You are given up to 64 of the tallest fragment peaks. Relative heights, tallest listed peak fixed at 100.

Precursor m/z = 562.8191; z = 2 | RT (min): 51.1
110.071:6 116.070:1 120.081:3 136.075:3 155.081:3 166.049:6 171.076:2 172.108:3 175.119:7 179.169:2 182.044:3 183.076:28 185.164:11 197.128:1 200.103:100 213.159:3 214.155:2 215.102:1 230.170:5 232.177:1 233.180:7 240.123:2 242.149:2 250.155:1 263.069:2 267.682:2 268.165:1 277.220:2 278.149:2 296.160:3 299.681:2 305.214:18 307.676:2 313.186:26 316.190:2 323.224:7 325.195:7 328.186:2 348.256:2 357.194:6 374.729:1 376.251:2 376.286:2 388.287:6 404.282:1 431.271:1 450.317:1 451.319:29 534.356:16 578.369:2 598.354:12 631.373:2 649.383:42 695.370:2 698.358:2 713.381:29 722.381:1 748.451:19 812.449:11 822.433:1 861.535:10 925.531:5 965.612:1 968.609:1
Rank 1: AQLVDM(+15.99)K(+304.21) [99%]
Elemental formula: C42[13C]7H86N10[15N]2O15S; Calculated mass: 1123.6232 Da; Precursor mass error: +0.4 ppm; From protein: Fibrinogen alpha chain (FGA, P02671); Order not shown by the fragments: A1-Q2
Assignments: a2+ 172.108 | b2-NH3+ 183.076 | internal-LV-CO 185.164 | b2+ 200.103 | internal-LV 213.159 | internal-QL-CO 214.155 | internal-VD 215.102 | internal-QL 242.149 | internal-DM(+15.99) 263.069 | b3-NH3+ 296.160 | whole tag 305.214 | b3+ 313.186 | internal-LVD 328.186 | y1+ 451.319 | y2-CH4SO+ 534.356 | y2+ 598.354 | y3-CH4SO+ 649.383 | y3-H2O+ 695.370 | y3+ 713.381 | y4-CH4SO+ 748.451 | y4+ 812.449 | y5-CH4SO+ 861.535 | y5+ 925.531

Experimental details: The sample analysed here came from Homo sapiens. The peptides result from digestion with trypsin. MS instrument: Orbitrap Exploris 480 | fragmentation: HCD.